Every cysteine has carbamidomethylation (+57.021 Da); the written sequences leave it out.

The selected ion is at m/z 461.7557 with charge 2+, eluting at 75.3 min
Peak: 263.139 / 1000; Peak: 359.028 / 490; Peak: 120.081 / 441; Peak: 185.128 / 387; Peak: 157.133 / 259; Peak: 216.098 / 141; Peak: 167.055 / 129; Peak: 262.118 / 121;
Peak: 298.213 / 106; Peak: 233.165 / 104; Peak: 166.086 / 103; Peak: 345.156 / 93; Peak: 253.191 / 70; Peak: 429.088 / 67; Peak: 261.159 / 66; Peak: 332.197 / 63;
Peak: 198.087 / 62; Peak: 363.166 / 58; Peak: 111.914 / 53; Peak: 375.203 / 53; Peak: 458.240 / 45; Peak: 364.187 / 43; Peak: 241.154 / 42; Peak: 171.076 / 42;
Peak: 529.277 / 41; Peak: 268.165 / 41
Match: IALFNTPF (95%)
Theoretical neutral mass: 921.4960 Da; Share of listed intensity explained: 75%; Backbone bonds with an ion: 5 of 7; Neutral mass: 921.497 Da; Termini: one end was not made by the enzyme
Explained peaks:
Peak: 263.139 / 1000 <y2>; Peak: 359.028 / 490 <?>; Peak: 120.081 / 441 <Imm-F>; Peak: 185.128 / 387 <b2>; Peak: 157.133 / 259 <a2>; Peak: 216.098 / 141 <int. NT>; Peak: 167.055 / 129 <?>; Peak: 262.118 / 121 <int. FN>;
Peak: 298.213 / 106 <b3>; Peak: 233.165 / 104 <int. LF-CO>; Peak: 166.086 / 103 <y1>; Peak: 345.156 / 93 <int. FNT-H2O>; Peak: 253.191 / 70 <?>; Peak: 429.088 / 67 <?>; Peak: 261.159 / 66 <int. LF>; Peak: 332.197 / 63 <int. ALF>;
Peak: 198.087 / 62 <int. NT-H2O>; Peak: 363.166 / 58 <int. FNT>; Peak: 111.914 / 53 <?>; Peak: 375.203 / 53 <int. LFN>; Peak: 458.240 / 45 <?>; Peak: 364.187 / 43 <y3>; Peak: 241.154 / 42 <?>; Peak: 171.076 / 42 <?>;
Peak: 529.277 / 41 <?>; Peak: 268.165 / 41 <?>

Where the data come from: Derived from Synechococcus elongatus PCC 7942 = FACHB-805. Recorded for this sample: strain: PCC 7942; material: isolated thylakoid membranes; genotype: wild type; medium: BG11; treatment: growth light (40 µmol photons m-2 s-1); time: 14 days. Peptides were generated by digestion with trypsin. The measurements were made on Q Exactive.